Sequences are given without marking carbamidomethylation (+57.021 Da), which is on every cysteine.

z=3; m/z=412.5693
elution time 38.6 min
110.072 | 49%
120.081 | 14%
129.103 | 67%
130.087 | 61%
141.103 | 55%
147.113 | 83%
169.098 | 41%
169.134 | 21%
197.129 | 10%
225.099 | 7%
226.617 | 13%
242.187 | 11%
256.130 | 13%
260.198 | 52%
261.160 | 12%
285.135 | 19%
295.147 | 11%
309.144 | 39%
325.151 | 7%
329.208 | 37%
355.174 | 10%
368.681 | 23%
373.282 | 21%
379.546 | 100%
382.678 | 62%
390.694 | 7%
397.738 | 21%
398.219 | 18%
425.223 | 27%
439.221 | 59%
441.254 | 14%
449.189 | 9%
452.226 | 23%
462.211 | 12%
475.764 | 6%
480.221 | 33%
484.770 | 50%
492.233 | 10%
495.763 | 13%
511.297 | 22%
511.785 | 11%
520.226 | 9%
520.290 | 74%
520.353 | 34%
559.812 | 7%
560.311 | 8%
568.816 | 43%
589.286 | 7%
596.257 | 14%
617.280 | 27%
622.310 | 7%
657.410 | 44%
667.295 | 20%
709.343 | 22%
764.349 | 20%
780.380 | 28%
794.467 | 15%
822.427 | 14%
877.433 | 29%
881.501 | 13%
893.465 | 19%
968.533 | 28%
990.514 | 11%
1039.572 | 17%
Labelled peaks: 379.546 (y10^3+), 147.113 (y1), 520.290 (y9^2+), 129.103 (y1-H2O), 130.087 (y1-NH3), 141.103 (PA-CO internal), 260.198 (y2), 484.770 (y8^2+), 110.072 (imm H), 657.410 (y5), 568.816 (y10^2+), 169.098 (PA internal), 329.208 (y5^2+), 520.353 (y4), 480.221 (PASSH internal), 968.533 (y8), 617.280 (PASSHH internal), 169.134 (a2), 373.282 (y3), 397.738 (y6^2+), 285.135 (HF internal), 398.219 (HFL internal), 1039.572 (y9), 794.467 (y6), 441.254 (y7^2+), 120.081 (imm F), 256.130 (PAS internal), 881.501 (y7), 261.160 (FL internal), 242.187 (y2-H2O), 197.129 (b2), 449.189 (SSHH internal), 560.311 (y10-H2O^2+ isotope), 559.812 (y10-H2O^2+), 225.099 (SH internal), 475.764 (y8-H2O^2+)
Possible sequences:
* VPASSHHFLLK	0.99
Modified residues: none
Monoisotopic mass: 1234.6822 Da
Precursor mass error: +3.1 ppm
Bond coverage: 10 of 10
Protein match: Leucine-rich repeat and fibronectin type-III domain-containing protein 4 (LRFN4, Q6PJG9)
Location: 452-462
Precursor neutral mass: 1234.686 Da
Order not shown by the fragments: none

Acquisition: The sample derives from Homo sapiens. Fragmentation mode: HCD.